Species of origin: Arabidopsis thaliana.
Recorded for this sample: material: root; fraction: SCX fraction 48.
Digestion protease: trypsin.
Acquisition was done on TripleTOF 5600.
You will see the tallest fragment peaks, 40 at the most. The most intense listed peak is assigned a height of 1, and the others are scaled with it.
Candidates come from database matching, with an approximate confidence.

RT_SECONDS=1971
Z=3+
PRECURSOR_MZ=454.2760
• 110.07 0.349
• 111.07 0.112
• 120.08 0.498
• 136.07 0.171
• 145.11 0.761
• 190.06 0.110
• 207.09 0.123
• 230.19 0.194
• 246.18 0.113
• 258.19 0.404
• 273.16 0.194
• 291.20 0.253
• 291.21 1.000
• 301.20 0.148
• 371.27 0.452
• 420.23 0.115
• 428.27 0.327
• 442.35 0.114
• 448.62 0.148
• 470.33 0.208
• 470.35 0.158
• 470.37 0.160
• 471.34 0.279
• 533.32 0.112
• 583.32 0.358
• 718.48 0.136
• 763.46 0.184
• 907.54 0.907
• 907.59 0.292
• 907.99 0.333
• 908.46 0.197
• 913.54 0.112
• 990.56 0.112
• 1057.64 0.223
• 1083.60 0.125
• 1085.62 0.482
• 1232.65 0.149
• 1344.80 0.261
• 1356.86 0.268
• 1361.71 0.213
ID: [iTRAQ4plex]-IIVFTTNHK[iTRAQ4plex] 99%
Modifications: an iTRAQ 4-plex tag on the N-terminus and an iTRAQ 4-plex tag on K9; Calculated mass: 1359.8118 Da; Precursor error: -4.1 ppm; Share of listed intensity explained: 29%; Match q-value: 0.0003; Measured neutral mass: 1359.806 Da
Fragment matches:
| m/z | ion |
|---|---|
| 258.19 | b1 |
| 291.21 | y1 |
| 371.27 | b2 |
| 428.27 | y2 |
| 442.35 | a3 |
| 470.35 | b3 |
| 718.48 | b5 |
| 990.56 | y7 |
| 1085.62 | y8-H2O |